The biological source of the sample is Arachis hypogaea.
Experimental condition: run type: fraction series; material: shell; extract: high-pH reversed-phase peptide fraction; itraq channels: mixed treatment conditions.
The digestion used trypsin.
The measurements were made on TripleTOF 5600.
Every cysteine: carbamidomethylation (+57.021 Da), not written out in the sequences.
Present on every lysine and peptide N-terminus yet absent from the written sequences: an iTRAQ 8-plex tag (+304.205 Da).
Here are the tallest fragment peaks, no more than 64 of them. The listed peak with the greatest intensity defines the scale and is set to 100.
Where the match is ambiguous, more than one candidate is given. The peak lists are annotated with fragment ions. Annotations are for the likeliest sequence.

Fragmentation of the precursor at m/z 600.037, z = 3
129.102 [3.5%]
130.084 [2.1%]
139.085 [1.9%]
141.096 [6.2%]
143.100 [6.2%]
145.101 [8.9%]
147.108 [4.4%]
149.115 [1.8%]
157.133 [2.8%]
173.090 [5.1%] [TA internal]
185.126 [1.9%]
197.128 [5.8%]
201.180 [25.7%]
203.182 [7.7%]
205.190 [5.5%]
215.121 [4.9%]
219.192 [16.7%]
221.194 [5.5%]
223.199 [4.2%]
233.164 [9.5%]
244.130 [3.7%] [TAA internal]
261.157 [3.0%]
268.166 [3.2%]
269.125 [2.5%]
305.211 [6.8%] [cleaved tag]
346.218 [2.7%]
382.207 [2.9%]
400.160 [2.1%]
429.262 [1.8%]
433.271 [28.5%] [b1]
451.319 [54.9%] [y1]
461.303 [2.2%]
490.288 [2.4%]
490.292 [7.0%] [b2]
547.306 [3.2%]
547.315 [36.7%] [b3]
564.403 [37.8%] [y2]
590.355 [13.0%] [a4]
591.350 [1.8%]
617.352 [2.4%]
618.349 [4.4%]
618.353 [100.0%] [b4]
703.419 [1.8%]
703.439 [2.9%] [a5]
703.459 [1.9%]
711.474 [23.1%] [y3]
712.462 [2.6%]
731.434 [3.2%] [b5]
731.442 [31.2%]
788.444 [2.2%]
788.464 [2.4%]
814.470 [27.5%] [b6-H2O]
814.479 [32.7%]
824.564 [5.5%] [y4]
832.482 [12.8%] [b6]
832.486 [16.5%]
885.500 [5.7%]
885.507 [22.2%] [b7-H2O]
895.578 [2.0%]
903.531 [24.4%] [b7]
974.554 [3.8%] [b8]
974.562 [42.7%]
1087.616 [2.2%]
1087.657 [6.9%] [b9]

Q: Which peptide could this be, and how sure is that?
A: QGGAITAALFLK
Match confidence: almost certain, 99%